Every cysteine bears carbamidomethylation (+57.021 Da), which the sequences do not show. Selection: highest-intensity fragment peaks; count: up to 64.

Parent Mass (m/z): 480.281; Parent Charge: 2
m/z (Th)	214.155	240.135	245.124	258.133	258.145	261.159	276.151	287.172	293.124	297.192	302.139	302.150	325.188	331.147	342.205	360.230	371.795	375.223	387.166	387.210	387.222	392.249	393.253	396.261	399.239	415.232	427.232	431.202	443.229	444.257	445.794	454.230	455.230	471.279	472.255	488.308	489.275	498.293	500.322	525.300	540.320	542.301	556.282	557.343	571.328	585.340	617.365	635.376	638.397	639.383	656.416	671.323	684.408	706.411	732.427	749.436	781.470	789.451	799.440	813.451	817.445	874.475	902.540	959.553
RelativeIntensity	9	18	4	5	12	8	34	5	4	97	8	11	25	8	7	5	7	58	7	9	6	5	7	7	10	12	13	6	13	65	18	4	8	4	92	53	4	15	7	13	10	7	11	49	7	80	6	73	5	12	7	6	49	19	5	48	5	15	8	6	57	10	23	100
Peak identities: 375.223: y3 +DLK, 488.308: y4 +L, 902.540: y8, 472.255: b5, 585.340: b6 +L, 813.451: b8 +DL, 557.343: a6, 471.279: precursor-H2O^2, 959.553: precursor, 302.150: int(MAV), 342.205: int(LLD)
Candidate: GMAVLLDLK (prob. 80%) / anything else (prob. 20%)

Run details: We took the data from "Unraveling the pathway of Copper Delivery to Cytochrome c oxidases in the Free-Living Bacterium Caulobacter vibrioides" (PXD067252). Sample species: Caulobacter vibrioides NA1000. Recorded for this sample: strain: NA1000; material: whole cells. Protein digestion was performed with trypsin. MS/MS acquired on timsTOF Pro.